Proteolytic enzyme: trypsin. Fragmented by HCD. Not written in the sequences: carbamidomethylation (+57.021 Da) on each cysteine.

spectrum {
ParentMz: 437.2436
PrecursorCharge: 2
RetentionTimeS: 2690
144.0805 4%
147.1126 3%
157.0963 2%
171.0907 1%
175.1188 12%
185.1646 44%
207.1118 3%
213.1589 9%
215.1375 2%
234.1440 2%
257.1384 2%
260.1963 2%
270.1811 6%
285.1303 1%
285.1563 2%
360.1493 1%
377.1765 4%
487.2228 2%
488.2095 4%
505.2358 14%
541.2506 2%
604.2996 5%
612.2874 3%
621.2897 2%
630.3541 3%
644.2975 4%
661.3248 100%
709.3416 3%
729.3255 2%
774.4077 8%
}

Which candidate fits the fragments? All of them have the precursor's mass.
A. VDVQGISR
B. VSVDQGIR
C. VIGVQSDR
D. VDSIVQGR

The answer is C.

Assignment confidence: 99%
Peaks accounted for: 661.3248 = y6; 185.1646 = a2; 505.2358 = y4; 175.1188 = y1; 213.1589 = b2; 774.4077 = y7; 270.1811 = b3; 604.2996 = y5; 377.1765 = y3; 488.2095 = y4-NH3; 644.2975 = y6-NH3; 487.2228 = y4-H2O; 285.1563 = int(GVQ); 157.0963 = int(GV); 360.1493 = y3-NH3